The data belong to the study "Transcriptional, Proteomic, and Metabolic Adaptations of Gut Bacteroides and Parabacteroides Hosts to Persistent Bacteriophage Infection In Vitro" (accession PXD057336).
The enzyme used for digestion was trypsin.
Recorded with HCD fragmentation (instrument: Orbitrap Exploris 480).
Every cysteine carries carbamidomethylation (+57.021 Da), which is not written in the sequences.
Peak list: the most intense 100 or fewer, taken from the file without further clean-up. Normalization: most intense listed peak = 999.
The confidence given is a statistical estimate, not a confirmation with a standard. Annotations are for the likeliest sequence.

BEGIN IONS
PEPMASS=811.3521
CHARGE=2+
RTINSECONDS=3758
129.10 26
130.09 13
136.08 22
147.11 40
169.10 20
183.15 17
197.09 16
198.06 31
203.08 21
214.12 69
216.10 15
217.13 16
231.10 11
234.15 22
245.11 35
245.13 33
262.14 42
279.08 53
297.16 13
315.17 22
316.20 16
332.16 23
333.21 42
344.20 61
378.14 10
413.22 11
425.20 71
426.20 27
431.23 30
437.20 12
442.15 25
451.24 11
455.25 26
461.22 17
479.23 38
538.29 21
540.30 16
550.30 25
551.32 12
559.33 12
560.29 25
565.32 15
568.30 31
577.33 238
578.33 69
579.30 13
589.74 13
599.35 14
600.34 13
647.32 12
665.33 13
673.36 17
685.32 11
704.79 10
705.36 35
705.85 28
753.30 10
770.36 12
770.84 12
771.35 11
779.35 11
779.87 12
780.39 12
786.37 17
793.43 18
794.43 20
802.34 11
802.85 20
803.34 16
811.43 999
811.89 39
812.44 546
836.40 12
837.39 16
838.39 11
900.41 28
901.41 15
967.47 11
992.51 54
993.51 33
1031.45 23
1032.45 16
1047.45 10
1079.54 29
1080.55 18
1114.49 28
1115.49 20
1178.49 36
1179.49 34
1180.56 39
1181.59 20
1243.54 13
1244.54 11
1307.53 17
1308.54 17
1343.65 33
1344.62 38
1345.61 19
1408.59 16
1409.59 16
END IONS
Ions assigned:
129.10 → y1-H2O
130.09 → y1-NH3
136.08 → imm(Y)
147.11 → y1
197.09 → b2-NH3
214.12 → b2
245.11 → y2-NH3
262.14 → y2
297.16 → b3-H2O
315.17 → b3
425.20 → y3
426.20 → y3 13C
538.29 → y4
589.74 → y9 2+
685.32 → y5
704.79 → y11 2+
753.30 → y12-NH3 2+
779.35 → parent-CH4SO 2+
786.37 → y6
802.34 → parent-H2O 2+
802.85 → parent-H2O 2+ 13C
803.34 → parent-H2O 2+ 13C2
900.41 → y7
901.41 → y7 13C
1047.45 → y8
1114.49 → y9-CH4SO
1115.49 → y9-CH4SO 13C
1178.49 → y9
1179.49 → y9 13C
1307.53 → y10
1308.54 → y10 13C
1408.59 → y11
1409.59 → y11 13C
Proposed sequence: VNTEMM[Oxidation]NTM[Oxidation]IYDK
Conf.: about even, 55%
Close rivals: VNTEM[Oxidation]MNTM[Oxidation]IYDK [about even, 40%]
The site of the modification is ambiguous.